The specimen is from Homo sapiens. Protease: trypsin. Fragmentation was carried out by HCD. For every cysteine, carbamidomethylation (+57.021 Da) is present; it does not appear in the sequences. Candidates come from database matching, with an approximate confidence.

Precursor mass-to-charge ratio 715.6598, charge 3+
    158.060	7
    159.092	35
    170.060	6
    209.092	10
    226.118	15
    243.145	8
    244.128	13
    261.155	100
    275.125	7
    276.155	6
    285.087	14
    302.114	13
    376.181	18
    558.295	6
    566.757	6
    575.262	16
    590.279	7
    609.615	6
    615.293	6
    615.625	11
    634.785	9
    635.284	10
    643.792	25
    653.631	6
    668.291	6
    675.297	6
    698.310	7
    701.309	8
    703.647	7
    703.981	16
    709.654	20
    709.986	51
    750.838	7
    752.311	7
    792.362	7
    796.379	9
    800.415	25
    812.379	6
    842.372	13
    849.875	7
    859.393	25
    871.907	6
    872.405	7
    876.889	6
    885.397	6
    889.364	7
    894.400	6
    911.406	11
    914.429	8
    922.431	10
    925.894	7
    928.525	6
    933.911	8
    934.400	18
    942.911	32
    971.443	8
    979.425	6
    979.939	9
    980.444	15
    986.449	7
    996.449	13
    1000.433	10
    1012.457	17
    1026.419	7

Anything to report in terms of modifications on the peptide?
Yes. Mods: deamidation on N15.

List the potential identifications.
WDTNKVDHHTDKYEN[Deamidated]NK, very strong, 99%

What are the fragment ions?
{"y2+": 261.155, "parent-NH3+++": 709.986, "immonium W": 159.092, "b15++": 942.911, "y10++": 643.792, "b7+": 859.393, "parent-H2O+++": 709.654, "y3+": 376.181, "b15-NH3++": 934.400, "y8+": 1012.457, "y9++": 575.262, "y16++ 13C": 980.444, "b8+": 996.449, "y2-NH3+": 244.128, "b7-NH3+": 842.372, "b2+": 302.114, "y15+++ 13C": 615.625, "y7+": 911.406, "y15++": 922.431, "y10-H2O++ 13C": 635.284, "y6+": 796.379, "y16++": 979.939, "y10-H2O++": 634.785, "y11++": 701.309, "y2-H2O+": 243.145, "b15-H2O++": 933.911, "internal HH": 275.125, "y12++": 750.838, "y14++ 13C": 872.405, "b11++": 675.297, "y5+": 668.291, "b14++": 885.397, "y16+++": 653.631, "b14-NH3++": 876.889, "b8-NH3+": 979.425, "y15+++": 615.293, "y14++": 871.907}